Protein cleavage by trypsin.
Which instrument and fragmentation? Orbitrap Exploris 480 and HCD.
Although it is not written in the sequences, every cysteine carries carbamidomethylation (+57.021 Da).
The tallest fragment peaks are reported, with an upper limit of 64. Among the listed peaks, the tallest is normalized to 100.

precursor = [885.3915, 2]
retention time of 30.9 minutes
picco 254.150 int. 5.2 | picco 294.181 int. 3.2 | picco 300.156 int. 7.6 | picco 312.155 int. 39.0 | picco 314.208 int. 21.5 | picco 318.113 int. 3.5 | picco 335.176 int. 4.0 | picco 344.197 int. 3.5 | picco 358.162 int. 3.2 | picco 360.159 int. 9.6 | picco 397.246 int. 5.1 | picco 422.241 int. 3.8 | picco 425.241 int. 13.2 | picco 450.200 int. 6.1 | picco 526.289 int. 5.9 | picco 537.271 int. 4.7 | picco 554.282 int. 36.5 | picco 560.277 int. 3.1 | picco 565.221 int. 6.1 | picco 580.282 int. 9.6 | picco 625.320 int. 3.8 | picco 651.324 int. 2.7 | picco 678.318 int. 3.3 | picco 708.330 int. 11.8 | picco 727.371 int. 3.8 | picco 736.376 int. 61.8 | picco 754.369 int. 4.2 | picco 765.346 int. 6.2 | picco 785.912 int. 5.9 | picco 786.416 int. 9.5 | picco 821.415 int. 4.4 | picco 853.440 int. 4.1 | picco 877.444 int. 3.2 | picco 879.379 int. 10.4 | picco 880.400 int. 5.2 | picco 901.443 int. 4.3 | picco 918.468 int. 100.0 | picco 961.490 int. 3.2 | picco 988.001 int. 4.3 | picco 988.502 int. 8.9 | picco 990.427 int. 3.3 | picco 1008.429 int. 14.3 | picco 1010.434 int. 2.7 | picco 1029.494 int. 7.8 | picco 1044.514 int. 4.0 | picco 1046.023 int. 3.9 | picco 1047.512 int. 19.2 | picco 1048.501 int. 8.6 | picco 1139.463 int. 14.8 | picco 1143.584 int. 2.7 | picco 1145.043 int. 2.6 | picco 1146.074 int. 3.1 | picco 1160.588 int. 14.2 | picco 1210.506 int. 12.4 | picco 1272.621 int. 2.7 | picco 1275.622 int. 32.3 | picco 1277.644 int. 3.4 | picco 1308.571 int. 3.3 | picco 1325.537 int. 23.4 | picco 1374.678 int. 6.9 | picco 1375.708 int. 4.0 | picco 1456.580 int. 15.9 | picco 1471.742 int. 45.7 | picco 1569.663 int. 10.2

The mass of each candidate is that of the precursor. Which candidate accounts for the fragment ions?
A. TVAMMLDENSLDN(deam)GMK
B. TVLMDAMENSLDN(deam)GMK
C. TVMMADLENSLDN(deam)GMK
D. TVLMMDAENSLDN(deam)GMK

B, i.e. TVLMDAMENSLDN(deam)GMK. Number of matched b and y ions: 8 for A, 14 for B, 8 for C and 11 for D.

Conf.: very high, 98%
Peak identities: 314.21 (b3); 318.11 (int MDA); 335.18 (y3); 360.16 (int LMD); 450.20 (y4); 560.28 (b5); 565.22 (y5); 678.32 (y6); 765.35 (y7); 879.38 (y8); 990.43 (y9-H2O); 1008.43 (y9); 1139.46 (y10); 1210.51 (y11); 1325.54 (y12); 1456.58 (y13); 1569.66 (y14)